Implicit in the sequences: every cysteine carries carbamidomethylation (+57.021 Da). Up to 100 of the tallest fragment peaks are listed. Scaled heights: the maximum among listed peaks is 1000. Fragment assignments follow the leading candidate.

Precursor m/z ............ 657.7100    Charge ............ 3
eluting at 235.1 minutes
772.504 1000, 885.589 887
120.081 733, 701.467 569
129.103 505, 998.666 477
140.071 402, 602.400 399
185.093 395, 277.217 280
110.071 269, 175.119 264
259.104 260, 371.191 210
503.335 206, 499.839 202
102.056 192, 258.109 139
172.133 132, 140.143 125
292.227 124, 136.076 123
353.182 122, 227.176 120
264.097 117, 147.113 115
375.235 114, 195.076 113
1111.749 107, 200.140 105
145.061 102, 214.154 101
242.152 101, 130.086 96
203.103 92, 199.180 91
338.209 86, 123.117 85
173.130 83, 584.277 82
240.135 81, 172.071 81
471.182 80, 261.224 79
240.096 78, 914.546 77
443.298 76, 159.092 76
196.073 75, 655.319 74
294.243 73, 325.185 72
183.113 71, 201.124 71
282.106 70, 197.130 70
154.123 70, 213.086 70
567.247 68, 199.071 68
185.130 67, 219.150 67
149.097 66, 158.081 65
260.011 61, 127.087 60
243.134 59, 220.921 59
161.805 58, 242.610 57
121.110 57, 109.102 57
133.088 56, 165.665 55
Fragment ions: a1 at 102.056 | y1 at 175.119 | a2 at 203.103 | b2-H2O at 213.086 | internal-SGN at 259.104 | y3 at 375.235 | y8^2 at 443.298 | b5-H2O at 471.182 | y9^2 at 499.839 | y4 at 503.335 | y5 at 602.400 | y6 at 701.467 | y7 at 772.504 | y8 at 885.589 | y9 at 998.666 | y10 at 1111.749
Candidate sequences:
1. ETSGNLEQ(deam)LLLAVVKSIR 0.80
2. ETSGN(deam)LEQLLLAVVKSIR 0.10
3. ETSGNLEQLLLAVVKSIR isolated at M+1 0.10
Protein's organism: Homo sapiens; Measured neutral mass: 1970.108 Da

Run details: Source organism: Homo sapiens. The study profiles proteomes of primary human endothelial cells and fibroblasts activated with interleukin 1-beta, fractionated into secreted, cytoplasmic and nuclear proteins, to define cell type-specific inflammatory signatures. This dataset holds the cytoplasmic fraction of untreated (control) normal human dermal fibroblasts, with biological and technical replicates. Sample conditions: material: primary fibroblasts; treatment: untreated control; extract: cytoplasmic fraction; method: LC-MS/MS data-dependent, Q Exactive, label-free. Proteins were subjected to digestion with trypsin. Frag. method: HCD.